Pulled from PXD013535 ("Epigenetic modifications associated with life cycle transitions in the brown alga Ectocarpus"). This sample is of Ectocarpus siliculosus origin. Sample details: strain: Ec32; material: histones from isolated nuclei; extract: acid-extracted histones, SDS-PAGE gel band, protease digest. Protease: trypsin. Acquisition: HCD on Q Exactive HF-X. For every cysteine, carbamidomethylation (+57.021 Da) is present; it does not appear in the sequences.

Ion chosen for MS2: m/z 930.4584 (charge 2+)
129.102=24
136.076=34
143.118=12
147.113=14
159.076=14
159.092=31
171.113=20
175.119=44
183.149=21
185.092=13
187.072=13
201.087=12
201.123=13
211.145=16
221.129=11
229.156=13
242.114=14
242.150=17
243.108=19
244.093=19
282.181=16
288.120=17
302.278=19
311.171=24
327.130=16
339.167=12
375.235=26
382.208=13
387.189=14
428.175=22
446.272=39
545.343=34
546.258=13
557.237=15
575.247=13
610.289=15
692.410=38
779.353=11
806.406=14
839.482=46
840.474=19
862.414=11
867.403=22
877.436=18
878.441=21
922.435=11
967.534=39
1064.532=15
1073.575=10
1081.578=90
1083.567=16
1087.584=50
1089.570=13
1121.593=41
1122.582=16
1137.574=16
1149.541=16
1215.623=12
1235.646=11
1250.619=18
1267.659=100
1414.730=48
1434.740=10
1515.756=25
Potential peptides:
#1 ADGTTFWNQFFVASLR | 99%
Modified residues: none | Chemical formula: C87H122N22O24 | Calculated monoisotopic mass: 1858.9002 Da | Mass error: +1.1 ppm | Intensity explained: 48% | Backbone bonds with an ion: 12 of 15 | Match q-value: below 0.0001 | Protein: Aureochrome 1 (AUR1, D7FMH8) | Position in protein: 519-534 | Residues the ladder does not order: A1-D2, S14-L15
Fragment annotation:
mz,ion
143.118,internal-VA-CO
159.076,a2
159.092,immonium W
171.113,internal-VA
175.119,y1
187.072,b2
201.123,internal-SL
243.108,internal-NQ
244.093,b3
327.130,b4-H2O
375.235,y3
428.175,b5-H2O
446.272,y4
545.343,y5
575.247,b6-H2O
692.410,y6
839.482,y7
967.534,y8
1081.578,y9
1267.659,y10
1414.730,y11